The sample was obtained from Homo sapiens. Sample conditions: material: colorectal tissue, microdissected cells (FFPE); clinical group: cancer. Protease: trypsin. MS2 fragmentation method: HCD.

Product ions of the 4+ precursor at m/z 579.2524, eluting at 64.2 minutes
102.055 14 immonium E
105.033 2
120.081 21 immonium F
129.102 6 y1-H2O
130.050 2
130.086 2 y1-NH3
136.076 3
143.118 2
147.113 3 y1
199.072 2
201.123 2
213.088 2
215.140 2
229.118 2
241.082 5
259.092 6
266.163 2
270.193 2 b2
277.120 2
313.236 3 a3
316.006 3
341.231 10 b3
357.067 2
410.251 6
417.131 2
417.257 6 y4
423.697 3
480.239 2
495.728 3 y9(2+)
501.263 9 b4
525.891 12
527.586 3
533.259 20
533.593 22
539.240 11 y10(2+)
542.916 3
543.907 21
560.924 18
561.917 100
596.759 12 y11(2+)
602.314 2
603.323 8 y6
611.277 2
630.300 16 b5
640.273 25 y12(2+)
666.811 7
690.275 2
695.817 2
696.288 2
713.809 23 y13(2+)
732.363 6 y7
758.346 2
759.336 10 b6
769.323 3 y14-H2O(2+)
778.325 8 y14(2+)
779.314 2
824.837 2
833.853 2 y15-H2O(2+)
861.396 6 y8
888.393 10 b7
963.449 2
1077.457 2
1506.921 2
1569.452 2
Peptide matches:
1. RIAC(cam)EEEFSDSEEEGEGGRK 99%
Modifications: carbamidomethylation on C4; Molecular formula: C92H144N28O40S; Monoisotopic mass: 2312.9815 Da; Precursor error: -0.4 ppm; Share of listed intensity explained: 44%; Cleavages seen: 15 of 19; From protein: Histone deacetylase 1 (HDAC1, Q13547); Order not shown by the fragments: R1-I2, G15-E16, G17-R19